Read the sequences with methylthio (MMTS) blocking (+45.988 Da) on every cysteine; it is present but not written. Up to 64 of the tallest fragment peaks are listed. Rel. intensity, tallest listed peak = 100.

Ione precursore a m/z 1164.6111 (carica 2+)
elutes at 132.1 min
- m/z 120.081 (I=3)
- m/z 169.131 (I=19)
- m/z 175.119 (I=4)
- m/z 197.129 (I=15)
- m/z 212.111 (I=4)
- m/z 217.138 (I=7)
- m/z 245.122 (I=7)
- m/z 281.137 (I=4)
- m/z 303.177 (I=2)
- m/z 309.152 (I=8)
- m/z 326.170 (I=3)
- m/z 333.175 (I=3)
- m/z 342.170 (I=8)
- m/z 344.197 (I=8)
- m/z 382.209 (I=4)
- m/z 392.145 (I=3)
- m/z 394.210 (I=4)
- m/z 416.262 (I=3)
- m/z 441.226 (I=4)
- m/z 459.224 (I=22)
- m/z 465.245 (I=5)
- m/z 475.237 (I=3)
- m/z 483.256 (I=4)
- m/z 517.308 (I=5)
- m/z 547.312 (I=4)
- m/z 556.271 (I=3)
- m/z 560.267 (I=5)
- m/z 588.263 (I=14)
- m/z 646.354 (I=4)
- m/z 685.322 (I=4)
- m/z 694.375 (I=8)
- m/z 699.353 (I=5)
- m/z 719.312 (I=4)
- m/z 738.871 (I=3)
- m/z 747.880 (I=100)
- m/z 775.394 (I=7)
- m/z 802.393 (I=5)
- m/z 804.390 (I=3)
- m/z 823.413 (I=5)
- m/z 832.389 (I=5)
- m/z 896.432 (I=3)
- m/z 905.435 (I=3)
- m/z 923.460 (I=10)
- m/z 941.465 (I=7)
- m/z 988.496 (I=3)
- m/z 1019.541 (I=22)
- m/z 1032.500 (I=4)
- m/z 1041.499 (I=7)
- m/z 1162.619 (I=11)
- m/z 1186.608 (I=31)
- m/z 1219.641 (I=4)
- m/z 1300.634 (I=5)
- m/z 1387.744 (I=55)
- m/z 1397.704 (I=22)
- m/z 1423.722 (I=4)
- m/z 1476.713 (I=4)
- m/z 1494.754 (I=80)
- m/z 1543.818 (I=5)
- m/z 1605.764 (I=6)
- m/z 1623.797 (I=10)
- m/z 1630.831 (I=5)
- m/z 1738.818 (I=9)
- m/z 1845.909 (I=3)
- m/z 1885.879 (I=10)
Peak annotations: immonium F = 120.08, int(PVE) = 326.17, y3 = 333.18, int(PGLN) = 382.21, b6-18 = 465.25, b6 = 483.26, y5 = 547.31, y6 = 694.38, y7 = 823.41, b11-18 = 923.46, b11 = 941.47, y9 = 1019.54, y11 = 1219.64, y13 = 1387.74, y15 = 1543.82
Peptide: ASGPGLNTSGVPASLPVEFTIDAK - probable
Measured neutral mass: 2327.208 Da | Residues whose order the peaks leave open: A1-L6, N7-S9, G10-V11, P12-A13, S14-L15, P16-V17, T20-I21, D22-K24
Probably co-isolated: MLPVFDEPPNPTNVEETLQR (2+, m/z 1163.57): y1 = 175.12, y2 = 303.18, y3 = 416.26, y4 = 517.31, y5 = 646.35, y6 = 775.39, b7 = 832.39, y10 = 1186.61, y12 = 1397.70, y13 = 1494.75, y14 = 1623.80, y15 = 1738.82, y16 = 1885.88

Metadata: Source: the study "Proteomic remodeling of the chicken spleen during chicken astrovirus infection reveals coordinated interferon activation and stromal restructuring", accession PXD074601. Sampled organism(s): Gallus gallus. Sample details: strain: specific-pathogen-free White Leghorn; material: spleen; time: 4 days post-infection. The protease here was trypsin. The experiment used Q Exactive as its mass spectrometer.